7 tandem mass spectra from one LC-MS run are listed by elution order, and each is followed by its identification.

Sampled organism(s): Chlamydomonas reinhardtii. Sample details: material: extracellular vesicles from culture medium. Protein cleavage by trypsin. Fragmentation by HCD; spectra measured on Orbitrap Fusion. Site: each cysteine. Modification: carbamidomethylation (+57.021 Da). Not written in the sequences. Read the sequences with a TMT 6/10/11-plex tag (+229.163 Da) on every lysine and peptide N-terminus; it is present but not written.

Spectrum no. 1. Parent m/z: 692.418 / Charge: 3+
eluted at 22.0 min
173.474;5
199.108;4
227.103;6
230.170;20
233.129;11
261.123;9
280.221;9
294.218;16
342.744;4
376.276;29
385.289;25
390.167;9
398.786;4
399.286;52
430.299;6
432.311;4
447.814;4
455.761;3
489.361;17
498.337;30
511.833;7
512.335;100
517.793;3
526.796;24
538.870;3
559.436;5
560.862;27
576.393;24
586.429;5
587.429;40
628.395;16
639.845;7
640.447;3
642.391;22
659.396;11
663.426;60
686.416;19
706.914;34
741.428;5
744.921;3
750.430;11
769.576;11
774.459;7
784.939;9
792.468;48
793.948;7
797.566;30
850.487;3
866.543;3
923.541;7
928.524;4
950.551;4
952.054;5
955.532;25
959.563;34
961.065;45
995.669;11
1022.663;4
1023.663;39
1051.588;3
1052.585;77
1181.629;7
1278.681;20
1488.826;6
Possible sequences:
#1 KPLPEPYESSLK | 99%
Annotation:
173.474;5 ?
199.108;4 internal PE-CO
227.103;6 internal PE
230.170;20 whole tag
233.129;11 internal PY-CO
261.123;9 internal PY
280.221;9 ?
294.218;16 b1++
342.744;4 b2++
376.276;29 y1+
385.289;25 ?
390.167;9 internal EPY
398.786;4 ?
399.286;52 b3++
430.299;6 ?
432.311;4 ?
447.814;4 b4++
455.761;3 ?
489.361;17 y2+
498.337;30 ?
511.833;7 ?
512.335;100 b5++
517.793;3 y7-H2O++
526.796;24 y7++
538.870;3 ?
559.436;5 a1+
560.862;27 b6++
576.393;24 y3+
586.429;5 ?
587.429;40 b1+
628.395;16 ?
639.845;7 y9++
640.447;3 ?
642.391;22 b7++
659.396;11 ?
663.426;60 y4+
686.416;19 parent-H2O+++
706.914;34 b8++
741.428;5 b9-H2O++
744.921;3 ?
750.430;11 b9++
769.576;11 a3+
774.459;7 y5-H2O+
784.939;9 b10-H2O++
792.468;48 y5+
793.948;7 b10++
797.566;30 b3+
850.487;3 b11++
866.543;3 ?
923.541;7 ?
928.524;4 ?
950.551;4 ?
952.054;5 ?
955.532;25 y6+
959.563;34 ?
961.065;45 ?
995.669;11 a5+
1022.663;4 ?
1023.663;39 b5+
1051.588;3 ?
1052.585;77 y7+
1181.629;7 y8+
1278.681;20 y9+
1488.826;6 y11+

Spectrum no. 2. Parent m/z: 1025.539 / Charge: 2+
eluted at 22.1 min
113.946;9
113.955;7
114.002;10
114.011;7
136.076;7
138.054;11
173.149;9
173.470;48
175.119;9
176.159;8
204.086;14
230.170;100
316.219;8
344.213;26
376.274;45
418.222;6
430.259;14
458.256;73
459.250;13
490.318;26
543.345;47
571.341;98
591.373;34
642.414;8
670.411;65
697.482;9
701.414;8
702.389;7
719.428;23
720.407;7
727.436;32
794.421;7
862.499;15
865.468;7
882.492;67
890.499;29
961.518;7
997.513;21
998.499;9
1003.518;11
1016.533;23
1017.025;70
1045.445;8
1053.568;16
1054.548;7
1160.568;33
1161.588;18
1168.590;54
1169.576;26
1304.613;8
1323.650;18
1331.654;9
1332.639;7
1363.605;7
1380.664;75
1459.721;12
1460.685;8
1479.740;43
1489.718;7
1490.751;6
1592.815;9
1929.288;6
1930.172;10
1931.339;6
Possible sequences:
#1 NNIVGYYDYQTNK | 99%
Annotation:
113.946;9 ?
113.955;7 ?
114.002;10 ?
114.011;7 ?
136.076;7 imm. Y
138.054;11 ?
173.149;9 ?
173.470;48 ?
175.119;9 ?
176.159;8 ?
204.086;14 ?
230.170;100 whole tag
316.219;8 a1+
344.213;26 b1+
376.274;45 y1+
418.222;6 ?
430.259;14 a2+
458.256;73 b2+
459.250;13 ?
490.318;26 y2+
543.345;47 a3+
571.341;98 b3+
591.373;34 y3+
642.414;8 a4+
670.411;65 b4+
697.482;9 ?
701.414;8 y4-H2O+
702.389;7 y4-NH3+
719.428;23 y4+
720.407;7 ?
727.436;32 b5+
794.421;7 ?
862.499;15 a6+
865.468;7 y5-NH3+
882.492;67 y5+
890.499;29 b6+
961.518;7 ?
997.513;21 y6+
998.499;9 ?
1003.518;11 ?
1016.533;23 parent-H2O++
1017.025;70 parent-NH3++
1045.445;8 ?
1053.568;16 b7+
1054.548;7 ?
1160.568;33 y7+
1161.588;18 ?
1168.590;54 b8+
1169.576;26 ?
1304.613;8 ?
1323.650;18 y8+
1331.654;9 b9+
1332.639;7 ?
1363.605;7 ?
1380.664;75 y9+
1459.721;12 b10+
1460.685;8 ?
1479.740;43 y10+
1489.718;7 ?
1490.751;6 ?
1592.815;9 y11+
1929.288;6 ?
1930.172;10 ?
1931.339;6 ?

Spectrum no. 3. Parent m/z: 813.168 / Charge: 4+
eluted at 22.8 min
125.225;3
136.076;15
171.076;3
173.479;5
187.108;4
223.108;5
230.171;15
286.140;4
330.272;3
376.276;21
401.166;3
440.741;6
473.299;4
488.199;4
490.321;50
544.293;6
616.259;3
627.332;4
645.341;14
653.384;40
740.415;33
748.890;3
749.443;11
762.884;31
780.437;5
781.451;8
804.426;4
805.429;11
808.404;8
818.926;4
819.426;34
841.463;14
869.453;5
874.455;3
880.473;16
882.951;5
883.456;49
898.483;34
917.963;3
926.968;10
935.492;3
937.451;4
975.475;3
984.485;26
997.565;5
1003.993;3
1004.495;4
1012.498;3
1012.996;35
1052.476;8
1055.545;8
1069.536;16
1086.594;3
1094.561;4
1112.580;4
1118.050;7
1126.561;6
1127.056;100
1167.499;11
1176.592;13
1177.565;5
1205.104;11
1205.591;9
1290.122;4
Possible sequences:
#1 ENATYEDDKLQSDGLDVGTSYNK | 99%
Annotation:
125.225;3 ?
136.076;15 imm. Y
171.076;3 ?
173.479;5 ?
187.108;4 ?
223.108;5 ?
230.171;15 whole tag
286.140;4 internal DGL
330.272;3 ?
376.276;21 y1+
401.166;3 internal DGLD
440.741;6 y6-H2O++
473.299;4 ?
488.199;4 ?
490.321;50 y2+
544.293;6 b3+
616.259;3 ?
627.332;4 b4-H2O+
645.341;14 b4+
653.384;40 y3+
740.415;33 y4+
748.890;3 ?
749.443;11 ?
762.884;31 b9++
780.437;5 ?
781.451;8 ?
804.426;4 ?
805.429;11 ?
808.404;8 b5+
818.926;4 ?
819.426;34 b10++
841.463;14 y5+
869.453;5 ?
874.455;3 b11-H2O++
880.473;16 y6-H2O+
882.951;5 ?
883.456;49 b11++
898.483;34 y6+
917.963;3 b12-H2O++
926.968;10 b12++
935.492;3 ?
937.451;4 b6+
975.475;3 b13-H2O++
984.485;26 b13++
997.565;5 ?
1003.993;3 b14-H2O++
1004.495;4 b14-H2O++ iso1
1012.498;3 ?
1012.996;35 b14++
1052.476;8 b7+
1055.545;8 ?
1069.536;16 b15++
1086.594;3 ?
1094.561;4 y8-H2O+
1112.580;4 y8+
1118.050;7 b16-H2O++
1126.561;6 ?
1127.056;100 b16++
1167.499;11 b8+
1176.592;13 b17++
1177.565;5 ?
1205.104;11 b18++
1205.591;9 ?
1290.122;4 b20-H2O++

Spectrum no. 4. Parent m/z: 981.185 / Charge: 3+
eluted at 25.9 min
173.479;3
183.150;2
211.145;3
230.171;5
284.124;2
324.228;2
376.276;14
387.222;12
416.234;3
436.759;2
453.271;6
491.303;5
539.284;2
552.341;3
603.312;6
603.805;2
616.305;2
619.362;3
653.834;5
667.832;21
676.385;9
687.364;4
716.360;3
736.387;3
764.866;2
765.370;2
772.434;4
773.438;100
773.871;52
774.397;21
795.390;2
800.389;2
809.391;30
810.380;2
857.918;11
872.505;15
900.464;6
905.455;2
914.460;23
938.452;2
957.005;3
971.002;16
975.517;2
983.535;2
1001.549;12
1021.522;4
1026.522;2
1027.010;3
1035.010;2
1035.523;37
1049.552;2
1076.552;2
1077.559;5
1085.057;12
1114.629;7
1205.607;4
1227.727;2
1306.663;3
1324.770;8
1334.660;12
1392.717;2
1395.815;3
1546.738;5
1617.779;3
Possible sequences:
#1 ADRDYAGVQEPDAPLLEVPGQDK | 99%
Annotation:
173.479;3 ?
183.150;2 internal PL-CO
211.145;3 internal PL
230.171;5 whole tag
284.124;2 internal PDA
324.228;2 internal PLL
376.276;14 y1+
387.222;12 y5++
416.234;3 b2+
436.759;2 y6++
453.271;6 internal PLLE
491.303;5 y2+
539.284;2 b8++
552.341;3 internal PLLEV
603.312;6 b9++
603.805;2 ?
616.305;2 ?
619.362;3 y3+
653.834;5 ?
667.832;21 b10++
676.385;9 y4+
687.364;4 b4+
716.360;3 b11++
736.387;3 ?
764.866;2 b12-H2O++
765.370;2 b12-H2O++ iso1
772.434;4 ?
773.438;100 y5+
773.871;52 b12++
774.397;21 ?
795.390;2 ?
800.389;2 b13-H2O++
809.391;30 b13++
810.380;2 ?
857.918;11 b14++
872.505;15 y6+
900.464;6 ?
905.455;2 b15-H2O++
914.460;23 b15++
938.452;2 ?
957.005;3 ?
971.002;16 b16++
975.517;2 parent-NH3+++
983.535;2 y7-H2O+
1001.549;12 y7+
1021.522;4 ?
1026.522;2 b17-H2O++
1027.010;3 b17-NH3++
1035.010;2 ?
1035.523;37 b17++
1049.552;2 ?
1076.552;2 b18-NH3++
1077.559;5 b8+
1085.057;12 b18++
1114.629;7 y8+
1205.607;4 b9+
1227.727;2 y9+
1306.663;3 a10+
1324.770;8 y10+
1334.660;12 b10+
1392.717;2 ?
1395.815;3 y11+
1546.738;5 b12+
1617.779;3 b13+

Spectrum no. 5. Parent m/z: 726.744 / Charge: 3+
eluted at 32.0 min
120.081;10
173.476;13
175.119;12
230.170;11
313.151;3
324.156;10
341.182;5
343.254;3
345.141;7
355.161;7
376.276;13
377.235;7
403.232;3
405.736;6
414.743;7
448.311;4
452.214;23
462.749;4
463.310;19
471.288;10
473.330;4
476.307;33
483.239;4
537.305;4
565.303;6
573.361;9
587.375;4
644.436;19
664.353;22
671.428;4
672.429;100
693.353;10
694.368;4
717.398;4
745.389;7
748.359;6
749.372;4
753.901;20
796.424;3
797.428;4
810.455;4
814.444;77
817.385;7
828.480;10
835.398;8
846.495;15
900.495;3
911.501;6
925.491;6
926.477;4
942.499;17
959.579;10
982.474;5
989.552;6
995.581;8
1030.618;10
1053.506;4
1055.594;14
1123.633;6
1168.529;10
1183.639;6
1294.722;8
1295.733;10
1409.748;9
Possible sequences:
#1 FVPVPPEQLQPTNVLDR | 99%
Annotation:
120.081;10 imm. F
173.476;13 ?
175.119;12 y1+
230.170;11 whole tag
313.151;3 internal PTN
324.156;10 internal PPE
341.182;5 ?
343.254;3 ?
345.141;7 ?
355.161;7 internal PEQ
376.276;13 ?
377.235;7 b1+
403.232;3 y3+
405.736;6 ?
414.743;7 ?
448.311;4 a2+
452.214;23 internal PPEQ
462.749;4 y8-H2O++
463.310;19 ?
471.288;10 ?
473.330;4 ?
476.307;33 b2+
483.239;4 ?
537.305;4 ?
565.303;6 internal PPEQL
573.361;9 b3+
587.375;4 ?
644.436;19 a4+
664.353;22 ?
671.428;4 ?
672.429;100 b4+
693.353;10 internal PPEQLQ
694.368;4 ?
717.398;4 y6+
745.389;7 y13-NH3++
748.359;6 ?
749.372;4 ?
753.901;20 y13++
796.424;3 y7-H2O+
797.428;4 y7-NH3+
810.455;4 ?
814.444;77 y7+
817.385;7 ?
828.480;10 ?
835.398;8 ?
846.495;15 ?
900.495;3 ?
911.501;6 ?
925.491;6 y8-NH3+
926.477;4 ?
942.499;17 y8+
959.579;10 ?
982.474;5 ?
989.552;6 ?
995.581;8 b7+
1030.618;10 ?
1053.506;4 ?
1055.594;14 y9+
1123.633;6 b8+
1168.529;10 ?
1183.639;6 y10+
1294.722;8 ?
1295.733;10 ?
1409.748;9 y12+

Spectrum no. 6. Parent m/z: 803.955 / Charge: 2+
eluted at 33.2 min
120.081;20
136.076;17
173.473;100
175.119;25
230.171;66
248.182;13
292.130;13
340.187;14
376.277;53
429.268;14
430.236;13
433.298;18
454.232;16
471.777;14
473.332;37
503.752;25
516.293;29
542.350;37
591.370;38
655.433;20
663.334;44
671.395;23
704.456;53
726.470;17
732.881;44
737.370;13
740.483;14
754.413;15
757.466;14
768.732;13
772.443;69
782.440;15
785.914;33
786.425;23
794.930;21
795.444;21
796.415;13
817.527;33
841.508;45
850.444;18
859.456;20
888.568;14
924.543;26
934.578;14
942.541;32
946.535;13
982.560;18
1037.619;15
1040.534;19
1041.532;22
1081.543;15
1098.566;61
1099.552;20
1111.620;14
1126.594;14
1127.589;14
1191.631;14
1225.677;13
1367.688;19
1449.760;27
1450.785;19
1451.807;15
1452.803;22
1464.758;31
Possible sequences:
#1 AGSEYLVELLQR | 90%
Annotation:
120.081;20 ?
136.076;17 imm. Y
173.473;100 ?
175.119;25 y1+
230.171;66 whole tag
248.182;13 ?
292.130;13 ?
340.187;14 ?
376.277;53 ?
429.268;14 ?
430.236;13 ?
433.298;18 ?
454.232;16 ?
471.777;14 ?
473.332;37 ?
503.752;25 ?
516.293;29 ?
542.350;37 ?
591.370;38 ?
655.433;20 ?
663.334;44 ?
671.395;23 ?
704.456;53 ?
726.470;17 ?
732.881;44 ?
737.370;13 b5+
740.483;14 ?
754.413;15 ?
757.466;14 y6+
768.732;13 ?
772.443;69 ?
782.440;15 ?
785.914;33 ?
786.425;23 ?
794.930;21 ?
795.444;21 parent-NH3++
796.415;13 ?
817.527;33 ?
841.508;45 ?
850.444;18 b6+
859.456;20 ?
888.568;14 ?
924.543;26 ?
934.578;14 ?
942.541;32 ?
946.535;13 ?
982.560;18 ?
1037.619;15 ?
1040.534;19 ?
1041.532;22 ?
1081.543;15 ?
1098.566;61 ?
1099.552;20 ?
1111.620;14 ?
1126.594;14 ?
1127.589;14 ?
1191.631;14 b9+
1225.677;13 ?
1367.688;19 ?
1449.760;27 ?
1450.785;19 ?
1451.807;15 ?
1452.803;22 ?
1464.758;31 ?

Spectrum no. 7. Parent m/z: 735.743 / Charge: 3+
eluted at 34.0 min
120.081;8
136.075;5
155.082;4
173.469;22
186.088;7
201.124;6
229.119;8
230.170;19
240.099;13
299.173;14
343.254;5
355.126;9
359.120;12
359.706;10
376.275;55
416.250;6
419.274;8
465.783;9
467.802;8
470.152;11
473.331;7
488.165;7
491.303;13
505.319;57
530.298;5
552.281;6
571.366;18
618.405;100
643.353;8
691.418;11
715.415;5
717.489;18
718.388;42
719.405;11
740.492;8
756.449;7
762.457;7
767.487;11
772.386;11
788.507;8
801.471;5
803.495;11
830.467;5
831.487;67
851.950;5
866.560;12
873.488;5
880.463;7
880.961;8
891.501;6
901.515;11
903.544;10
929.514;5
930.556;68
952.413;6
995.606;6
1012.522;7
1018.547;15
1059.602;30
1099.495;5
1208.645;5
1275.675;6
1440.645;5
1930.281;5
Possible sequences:
#1 LIDM[Oxidation]IVEQDDAVLEK | 99%
Annotation:
120.081;8 ?
136.075;5 ?
155.082;4 ?
173.469;22 ?
186.088;7 ?
201.124;6 internal ID-CO
229.119;8 internal ID
230.170;19 whole tag
240.099;13 ?
299.173;14 ?
343.254;5 b1+
355.126;9 ?
359.120;12 internal QDD
359.706;10 ?
376.275;55 y1+
416.250;6 ?
419.274;8 ?
465.783;9 ?
467.802;8 ?
470.152;11 ?
473.331;7 ?
488.165;7 internal EQDD
491.303;13 ?
505.319;57 y2+
530.298;5 ?
552.281;6 ?
571.366;18 b3+
618.405;100 y3+
643.353;8 ?
691.418;11 ?
715.415;5 ?
717.489;18 ?
718.388;42 b4+
719.405;11 ?
740.492;8 ?
756.449;7 ?
762.457;7 ?
767.487;11 b5-CH4SO+
772.386;11 ?
788.507;8 y5+
801.471;5 ?
803.495;11 a5+
830.467;5 ?
831.487;67 b5+
851.950;5 ?
866.560;12 b6-CH4SO+
873.488;5 ?
880.463;7 ?
880.961;8 ?
891.501;6 ?
901.515;11 ?
903.544;10 y6+
929.514;5 ?
930.556;68 b6+
952.413;6 ?
995.606;6 b7-CH4SO+
1012.522;7 ?
1018.547;15 y7+
1059.602;30 b7+
1099.495;5 ?
1208.645;5 ?
1275.675;6 y9+
1440.645;5 ?
1930.281;5 ?